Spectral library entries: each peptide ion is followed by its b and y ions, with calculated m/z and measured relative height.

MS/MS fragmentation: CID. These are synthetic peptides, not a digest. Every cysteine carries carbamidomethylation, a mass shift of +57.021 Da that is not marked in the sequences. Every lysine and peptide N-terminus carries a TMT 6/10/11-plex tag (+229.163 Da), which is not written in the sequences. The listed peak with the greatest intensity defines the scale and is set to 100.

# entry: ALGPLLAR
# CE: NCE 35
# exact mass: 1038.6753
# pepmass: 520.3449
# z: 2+
# peak_mz	Relative (%)	Ion
175.119	33.0	y1
246.156	4.0	y2
285.192	11.0	y5++
301.207	46.0	b1
359.240	3.0	y3
414.291	34.0	b2
471.313	48.0	b3
472.324	10.0	y4
568.366	3.0	b4
569.377	18.0	y5
626.398	53.0	y6
681.450	100.0	b5
739.482	56.0	y7
794.534	68.0	b6
865.571	51.0	b7

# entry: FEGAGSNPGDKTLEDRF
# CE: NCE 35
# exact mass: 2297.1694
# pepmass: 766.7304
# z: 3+
# peak_mz	Relative (%)	Ion
322.187	28.6	y2
377.239	8.6	b1
390.698	5.7	y6++
437.214	22.9	y3
506.281	20.0	b2
563.303	11.4	b3
569.327	97.1	y7++
626.840	8.6	y8++
634.340	8.6	b4
679.341	11.4	y5
691.361	14.3	b5
703.878	28.6	y10++
759.901	2.9	b11++
778.393	5.7	b6
780.389	8.6	y6
804.415	5.7	y12++
810.425	8.6	b12++
832.926	8.6	y13++
866.967	17.1	b13++
868.444	5.7	y14++
892.436	31.4	b7
896.955	40.0	y15++
931.488	62.8	b14++
961.476	17.1	y16++
989.489	100.0	b8
1137.646	5.7	y7
1161.537	40.0	b10

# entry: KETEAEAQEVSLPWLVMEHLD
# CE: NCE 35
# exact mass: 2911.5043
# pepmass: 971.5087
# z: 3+
# peak_mz	Relative (%)	Ion
384.188	4.2	y3
473.784	5.6	b4++
509.303	4.2	b5++
513.230	2.8	y4
570.281	2.8	y9++
573.824	19.4	b6++
587.428	1.4	b1
609.343	13.9	b7++
626.823	2.8	y10++
644.271	11.1	y5
673.372	40.3	b8++
716.471	5.6	b2
737.893	100.0	b9++
743.339	8.3	y6
784.395	5.6	y13++
787.427	94.4	b10++
817.518	2.8	b3
830.943	59.7	b11++
848.424	9.7	y14++
856.423	8.3	y7
883.943	5.6	y15++
887.485	37.5	b12++
936.012	5.6	b13++
946.561	5.6	b4
948.464	2.8	y16++
1017.598	2.8	b5
1029.051	6.9	b14++
1042.503	2.8	y8
1085.593	13.9	b15++
1135.128	20.8	b16++
1139.555	83.3	y9
1146.641	5.6	b6
1200.648	5.6	b17++
1217.678	6.9	b7
1252.639	11.1	y10
1265.169	18.1	b18++
1339.672	26.4	y11
1345.736	4.2	b8
1438.740	9.7	y12
1474.779	1.4	b9
1567.782	2.8	y13
1573.847	2.8	b10
1773.964	5.6	b12

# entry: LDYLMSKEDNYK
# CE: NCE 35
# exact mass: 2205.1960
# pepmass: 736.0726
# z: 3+
# peak_mz	Relative (%)	Ion
343.254	11.0	b1
376.276	20.0	y1
458.281	69.0	b2
539.339	11.0	y2
621.345	22.0	b3
627.858	7.0	y6++
653.382	95.0	y3
655.383	13.0	b7++
671.374	2.0	y7++
719.904	19.0	b8++
768.409	20.0	y4
777.418	100.0	b9++
793.437	10.0	y9++
834.439	10.0	b10++
865.469	15.0	b5
874.968	74.0	y10++
897.452	11.0	y5
915.971	9.0	b11++
932.482	31.0	y11++
952.501	4.0	b6
1254.709	1.0	y6
1341.741	2.0	y7
1438.802	1.0	b8
1472.782	2.0	y8
1553.829	2.0	b9

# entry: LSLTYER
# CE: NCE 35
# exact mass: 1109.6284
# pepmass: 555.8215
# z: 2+
# peak_mz	Relative (%)	Ion
175.119	29.0	y1
304.162	3.0	y2
343.254	28.0	b1
430.286	16.0	b2
467.225	6.0	y3
543.370	19.0	b3
568.273	7.0	y4
644.418	54.0	b4
681.357	9.0	y5
768.389	61.0	y6
807.481	33.0	b5
936.524	100.0	b6

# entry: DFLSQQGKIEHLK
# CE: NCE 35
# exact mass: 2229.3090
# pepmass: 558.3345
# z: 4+
# peak_mz	Relative (%)	Ion
313.713	27.0	y3++
345.197	8.0	b1
376.276	54.0	y1
378.234	4.0	y4++
409.273	1.0	y6+++
428.280	3.0	y7+++
434.776	2.0	y5++
489.360	62.0	y2
492.266	29.0	b2
513.652	1.0	y9+++
542.663	11.0	y10+++
581.326	88.0	b11+++
605.350	44.0	b3
613.405	7.0	y6++
619.021	27.0	b12+++
626.419	43.0	y3
629.380	8.0	y12+++
641.916	48.0	y7++
681.893	27.0	b8++
692.382	100.0	b4
705.945	19.0	y8++
738.435	27.0	b9++
755.461	16.0	y4
769.975	4.0	y9++
802.956	44.0	b10++
813.491	4.0	y10++
820.440	12.0	b5
868.545	5.0	y5
870.033	2.0	y11++
871.486	6.0	b11++
948.499	3.0	b6

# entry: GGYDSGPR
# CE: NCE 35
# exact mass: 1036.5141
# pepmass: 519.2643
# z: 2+
# peak_mz	Relative (%)	Ion
175.119	2.0	y1
329.193	1.0	y3
416.225	95.0	y4
507.276	3.0	b3
622.303	100.0	b4
709.335	3.0	b5
766.357	8.0	b6
863.410	2.0	b7

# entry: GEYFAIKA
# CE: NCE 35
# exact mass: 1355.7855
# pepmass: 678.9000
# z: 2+
# peak_mz	Relative (%)	Ion
287.192	6.0	b1
416.234	42.0	b2
447.313	41.0	y2
471.287	3.0	y6++
560.397	29.0	y3
579.298	26.0	b3
631.434	36.0	y4
634.376	100.0	b7++
726.366	31.0	b4
778.502	34.0	y5
797.403	45.0	b5
910.487	38.0	b6
941.566	44.0	y6
1070.608	8.0	y7

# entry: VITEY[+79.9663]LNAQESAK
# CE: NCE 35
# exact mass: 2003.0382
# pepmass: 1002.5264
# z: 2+
# peak_mz	Relative (%)	Ion
329.239	60.0	b1
376.276	71.0	y1
442.323	70.0	b2
447.313	30.0	y2
488.767	6.0	y7++
534.345	92.0	y3
543.370	32.0	b3
545.309	2.0	y8++
663.387	62.0	y4
672.413	66.0	b4
791.446	60.0	y5
838.411	5.0	y12++
862.483	69.0	y6
915.443	59.0	b5
976.526	100.0	y7
1028.527	45.0	b6
1089.610	57.0	y8
1142.570	57.0	b7
1213.607	45.0	b8
1332.640	58.0	y9
1341.665	38.0	b9
1461.682	14.0	y10
1470.708	49.0	b10
1557.740	4.0	b11
1562.730	99.0	y11
1628.777	13.0	b12
1675.814	79.0	y12

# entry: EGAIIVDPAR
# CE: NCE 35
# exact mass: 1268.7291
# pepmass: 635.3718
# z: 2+
# peak_mz	Relative (%)	Ion
343.209	65.0	y3
359.213	2.0	b1
487.271	3.0	b3
600.355	5.0	b4
670.388	1.0	y6
713.440	5.0	b5
783.472	1.0	y7
812.508	4.0	b6
911.531	3.0	y9
927.535	100.0	b7
1095.625	2.0	b9

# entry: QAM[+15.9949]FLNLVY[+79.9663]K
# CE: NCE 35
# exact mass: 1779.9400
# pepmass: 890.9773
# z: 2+
# peak_mz	Relative (%)	Ion
358.229	31.0	b1
376.276	48.0	y1
429.266	32.0	b2
473.254	6.0	y5++
529.796	1.0	y6++
576.301	20.0	b3
603.330	1.0	y7++
619.305	69.0	y2
676.848	2.0	y8++
712.367	1.0	y9++
718.374	44.0	y3
723.370	23.0	b4
831.458	100.0	y4
836.454	52.0	b5
945.501	56.0	y5
950.497	29.0	b6
1058.585	21.0	y6
1063.581	23.0	b7
1162.649	35.0	b8
1205.653	32.0	y7
1352.689	10.0	y8
1405.679	14.0	b9
1423.726	22.0	y9

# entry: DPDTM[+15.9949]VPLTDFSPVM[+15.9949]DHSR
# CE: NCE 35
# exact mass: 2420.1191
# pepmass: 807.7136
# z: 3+
# peak_mz	Relative (%)	Ion
345.197	6.7	b1
399.210	6.7	y3
429.200	10.0	y7++
472.716	16.7	y8++
514.237	6.7	y4
546.251	13.3	y9++
557.277	10.0	b3
654.288	10.0	y11++
658.325	10.0	b4
661.272	13.3	y5
759.356	56.7	y13++
760.341	13.3	y6
857.393	46.7	y7
904.428	100.0	b6
932.932	10.0	y16++
944.425	26.7	y8
1038.972	6.7	y18++
1080.495	3.3	b17++
1091.494	13.3	y9
1114.565	10.0	b8
1124.011	10.0	b18++
1206.521	10.0	y10
1215.613	3.3	b9
1307.568	6.7	y11
1330.640	6.7	b10
1517.705	10.0	y13
1564.740	3.3	b12